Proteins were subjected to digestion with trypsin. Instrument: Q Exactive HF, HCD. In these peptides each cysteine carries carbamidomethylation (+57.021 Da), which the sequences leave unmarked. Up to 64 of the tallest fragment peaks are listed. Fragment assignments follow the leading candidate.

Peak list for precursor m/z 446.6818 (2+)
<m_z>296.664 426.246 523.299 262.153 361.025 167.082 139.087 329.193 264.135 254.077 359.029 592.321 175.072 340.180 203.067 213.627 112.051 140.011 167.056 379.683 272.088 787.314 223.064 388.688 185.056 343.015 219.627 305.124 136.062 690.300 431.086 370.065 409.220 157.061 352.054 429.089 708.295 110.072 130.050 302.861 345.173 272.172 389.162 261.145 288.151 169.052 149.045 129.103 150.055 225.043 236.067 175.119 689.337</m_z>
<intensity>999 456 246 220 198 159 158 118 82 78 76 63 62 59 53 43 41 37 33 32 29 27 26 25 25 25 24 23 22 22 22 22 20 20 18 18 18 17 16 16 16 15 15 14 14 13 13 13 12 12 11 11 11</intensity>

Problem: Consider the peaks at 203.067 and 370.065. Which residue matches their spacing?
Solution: For a gap of 166.998, the match is serine (S) with phosphorylation, with residue mass 166.998.

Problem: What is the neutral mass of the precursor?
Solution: Neutral mass = 2 × (m/z − 1.00728) = 891.349 Da.

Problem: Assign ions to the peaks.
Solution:
175.12 → y1
272.17 → y2
329.19 → y3
426.25 → y4
213.63 → y4^2
523.30 → y5
262.15 → y5^2
690.30 → y6
203.07 → b2
370.07 → b3
409.22 → y4-NH3
592.32 → y6-H3PO4
296.66 → y6-H3PO4^2
340.18 → y7-H3PO4^2
185.06 → b2-H2O
272.09 → b3-H3PO4
352.05 → b3-H2O
175.07 → a2

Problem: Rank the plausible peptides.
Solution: DSS(ph)PPGPR - 99%

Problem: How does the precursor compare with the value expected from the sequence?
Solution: The m/z calculates to 446.6817, so the error is +0.3 ppm.

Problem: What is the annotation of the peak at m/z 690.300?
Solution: m/z 690.300: y6, the last 6 residues (SPPGPR), charge 1+.